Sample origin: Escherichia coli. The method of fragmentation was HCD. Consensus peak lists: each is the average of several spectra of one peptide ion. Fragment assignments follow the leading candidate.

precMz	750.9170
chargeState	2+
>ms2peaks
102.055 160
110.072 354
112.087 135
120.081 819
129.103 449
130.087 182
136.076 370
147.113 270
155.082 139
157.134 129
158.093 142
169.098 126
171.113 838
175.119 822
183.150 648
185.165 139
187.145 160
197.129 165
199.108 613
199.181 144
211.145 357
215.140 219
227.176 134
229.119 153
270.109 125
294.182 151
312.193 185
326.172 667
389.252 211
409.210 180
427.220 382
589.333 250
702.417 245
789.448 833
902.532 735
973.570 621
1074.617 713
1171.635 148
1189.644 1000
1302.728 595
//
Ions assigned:
175.119,y1
389.252,y3
589.333,y5
702.417,y6
789.448,y7
902.532,y8
973.570,y9
1074.617,y10
1189.644,y11
1302.728,y12
199.108,b2
312.193,b3
427.220,b4
158.093,y1-NH3
1171.635,y11-H2O
294.182,b3-H2O
409.210,b4-H2O
171.113,a2
183.150,internal PL-CO
187.145,internal TI-CO
197.129,internal TI-H2O
211.145,internal PL
215.140,internal TI
229.119,internal LD
326.172,internal PLD
102.055,Imm-E
112.087,Imm-R-NH3
First choice: TPLDTALSLAETIR
Match confidence: 0.99
Mods: none; Theoretical neutral mass: 1499.8195 Da; Share of listed intensity explained: 77%; Backbone bonds with an ion: 10 of 13; Order taken from the database: T1-P2, A10-E11, T12-I13